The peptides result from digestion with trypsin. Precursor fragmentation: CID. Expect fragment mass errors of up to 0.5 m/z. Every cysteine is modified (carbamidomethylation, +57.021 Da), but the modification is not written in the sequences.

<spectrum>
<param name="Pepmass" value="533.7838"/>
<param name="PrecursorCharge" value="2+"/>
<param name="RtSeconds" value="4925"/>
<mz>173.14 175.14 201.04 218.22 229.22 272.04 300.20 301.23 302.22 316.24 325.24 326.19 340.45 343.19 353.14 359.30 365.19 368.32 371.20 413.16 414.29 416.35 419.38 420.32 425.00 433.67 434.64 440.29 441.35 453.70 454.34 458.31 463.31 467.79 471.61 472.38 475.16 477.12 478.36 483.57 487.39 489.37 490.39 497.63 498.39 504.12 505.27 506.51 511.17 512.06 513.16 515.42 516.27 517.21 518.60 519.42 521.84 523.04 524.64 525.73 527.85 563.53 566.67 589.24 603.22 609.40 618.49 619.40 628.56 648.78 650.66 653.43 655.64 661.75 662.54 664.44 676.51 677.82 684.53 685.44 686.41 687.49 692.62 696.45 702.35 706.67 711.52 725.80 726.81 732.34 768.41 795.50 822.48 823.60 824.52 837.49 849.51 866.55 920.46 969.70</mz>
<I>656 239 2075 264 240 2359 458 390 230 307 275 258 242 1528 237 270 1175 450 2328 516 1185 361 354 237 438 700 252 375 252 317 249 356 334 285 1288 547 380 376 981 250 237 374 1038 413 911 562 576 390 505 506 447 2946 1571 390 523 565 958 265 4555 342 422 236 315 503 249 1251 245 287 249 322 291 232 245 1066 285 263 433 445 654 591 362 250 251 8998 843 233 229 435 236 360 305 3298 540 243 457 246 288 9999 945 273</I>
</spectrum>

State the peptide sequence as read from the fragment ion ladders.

Taking the precursor at m/z 533.7838 with its charge of 2+, we get a neutral mass of 1065.553 Da.

y series read C-terminus first; origin at water plus a proton (19.018):
y2 218.22: +199.20 = maybe A + K/Q; order not shown
y3 365.19: +146.97 = F
y4 478.36: +113.17 = L/I
y5 609.40: +131.04 = M
y6 696.45: +87.05 = S
y7 795.50: +99.05 = V
y8 866.55: +71.05 = A
From the last y ion to the whole peptide (MH+): 200.01 = maybe A + E, or L/I + S, or T + V; order not shown

b series read N-terminus first; origin at a proton (1.007):
b2 201.04: +200.03 = maybe A + E, or L/I + S, or T + V; order not shown
b3 272.04: +71.00 = A
b4 371.20: +99.16 = V
b5 458.31: +87.11 = S
b6 589.24: +130.93 = M
b7 702.35: +113.11 = L/I
b9 920.46: +218.11 = maybe A + F, or A + M(+15.99), or M + S; order not shown
Difference between MH+ less water and the last b ion: 128.09 = K/Q

Joining the ladders at b 920.46 and y 218.22: 71.11 = A

Together the steps give <200.03>AVSMLFA(K/Q), with each open stretch written as its mass. L = Leu or Ile.

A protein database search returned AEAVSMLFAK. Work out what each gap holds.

The gap of 200.03 is AE, calculated 200.080.
The whole peptide comes to 1065.553 Da, against 1065.553 measured.

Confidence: almost certain
Peak assignments:
  173.14 a2
  201.04 b2
  218.22 y2
  272.04 b3
  343.19 a4
  353.14 b4-H2O
  365.19 y3
  371.20 b4
  440.29 b5-H2O
  458.31 b5
  478.36 y4
  498.39 y9++
  524.64 p-H2O++
  589.24 b6
  609.40 y5
  696.45 y6
  702.35 b7
  795.50 y7
  866.55 y8
  920.46 b9